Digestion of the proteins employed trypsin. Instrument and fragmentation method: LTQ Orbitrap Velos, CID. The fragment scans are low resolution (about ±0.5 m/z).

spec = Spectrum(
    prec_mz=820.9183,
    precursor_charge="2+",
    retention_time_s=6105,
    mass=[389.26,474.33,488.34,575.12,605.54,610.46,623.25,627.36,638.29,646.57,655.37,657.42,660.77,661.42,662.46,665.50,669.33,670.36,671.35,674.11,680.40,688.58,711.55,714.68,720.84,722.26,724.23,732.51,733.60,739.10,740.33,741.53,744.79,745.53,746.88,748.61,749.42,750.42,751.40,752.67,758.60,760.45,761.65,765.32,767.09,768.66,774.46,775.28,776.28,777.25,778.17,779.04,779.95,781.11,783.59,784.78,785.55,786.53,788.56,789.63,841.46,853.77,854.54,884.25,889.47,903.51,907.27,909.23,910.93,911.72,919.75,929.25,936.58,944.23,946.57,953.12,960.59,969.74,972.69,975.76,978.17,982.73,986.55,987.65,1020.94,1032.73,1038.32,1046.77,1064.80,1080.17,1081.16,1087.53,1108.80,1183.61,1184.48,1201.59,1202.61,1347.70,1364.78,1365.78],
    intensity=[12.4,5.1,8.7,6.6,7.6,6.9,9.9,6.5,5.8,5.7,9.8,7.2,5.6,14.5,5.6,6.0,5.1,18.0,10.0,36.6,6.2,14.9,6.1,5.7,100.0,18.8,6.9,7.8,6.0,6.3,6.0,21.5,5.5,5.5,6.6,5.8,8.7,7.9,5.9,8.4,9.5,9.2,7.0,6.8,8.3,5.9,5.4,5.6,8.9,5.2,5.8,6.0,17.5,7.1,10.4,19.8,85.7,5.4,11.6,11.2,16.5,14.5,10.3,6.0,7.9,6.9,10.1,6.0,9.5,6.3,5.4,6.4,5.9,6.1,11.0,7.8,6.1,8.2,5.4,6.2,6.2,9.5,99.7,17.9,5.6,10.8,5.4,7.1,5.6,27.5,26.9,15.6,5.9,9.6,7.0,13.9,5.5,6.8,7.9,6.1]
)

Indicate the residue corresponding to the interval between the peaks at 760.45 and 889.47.
Delta = 129.02; match: glutamate (E) (residue mass 129.04).

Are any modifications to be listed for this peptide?
No.

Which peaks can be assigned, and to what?
627.36 a5, 638.29 b5-NH3, 655.37 b5, 661.42 y5, 662.46 y5 13C, 674.11 y11-H2O^2, 760.45 y6, 889.47 y7, 986.55 y8, 987.65 y8 13C, 1087.53 y9, 1183.61 y10-H2O, 1201.59 y10, 1202.61 y10 13C, 1347.70 y11-NH3, 1364.78 y11, 1365.78 y11 13C

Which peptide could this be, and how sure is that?
  YLYNTPEVTLNWK [99%]

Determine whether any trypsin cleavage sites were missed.
Zero missed sites.

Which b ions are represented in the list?
b5.